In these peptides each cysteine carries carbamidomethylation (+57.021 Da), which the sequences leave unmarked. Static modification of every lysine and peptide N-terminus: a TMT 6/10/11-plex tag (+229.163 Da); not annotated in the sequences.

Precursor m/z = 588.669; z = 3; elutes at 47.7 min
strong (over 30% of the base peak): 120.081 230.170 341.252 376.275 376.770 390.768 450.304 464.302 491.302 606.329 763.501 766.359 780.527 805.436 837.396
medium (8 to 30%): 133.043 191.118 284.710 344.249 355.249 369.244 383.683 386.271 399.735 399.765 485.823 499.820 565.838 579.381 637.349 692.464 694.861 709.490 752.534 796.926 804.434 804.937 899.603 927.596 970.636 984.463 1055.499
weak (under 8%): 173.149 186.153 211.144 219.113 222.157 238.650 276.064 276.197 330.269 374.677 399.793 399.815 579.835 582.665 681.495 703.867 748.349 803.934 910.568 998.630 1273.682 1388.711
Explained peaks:
mz,ion
120.081,imm(F)
376.275,y1
230.170,whole tag
606.329,y3
491.302,y2
766.359,y4
464.302,b6(2+)
390.768,b5(2+)
837.396,y5
780.527,b5
763.501,b5-NH3
499.820,b7(2+)
579.381,b3-NH3
694.861,b10(2+)
133.043,imm(C(cam))
692.464,b4-NH3
899.603,a6
637.349,b9(2+)
386.271,b1
355.249,b4(2+)
984.463,y6
752.534,a5
383.683,y4(2+)
927.596,b6
191.118,internal AF-CO
970.636,a7
709.490,b4
1055.499,y7
910.568,b6-NH3
579.835,b8(2+)
219.113,internal AF
1273.682,b9
681.495,a4
998.630,b7
211.144,internal PL
276.064,internal CD
1388.711,b10
748.349,y4-H2O
582.665,prec-H2O(3+)
374.677,y4-H2O(2+)
Best match: RPLLAFACDDK - firm, 99%
PTMs: only the fixed ones | Molecular formula: C73[13C]8H132N18[15N]2O21S | Theoretical neutral mass: 1762.9806 Da | Intensity explained: 71% | Bonds covered: 8 of 10 | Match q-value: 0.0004 | Protein: THO complex subunit 3 (Thoc3, A0ABZ3NNN9) | Location: 365-375 | Organism: Rattus norvegicus | Precursor neutral mass: 1762.985 Da | Order not shown by the fragments: P2-L4

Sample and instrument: The sample was sourced from Rattus norvegicus. Proteolytic enzyme: trypsin. MS instrument: Q Exactive | fragmentation: HCD.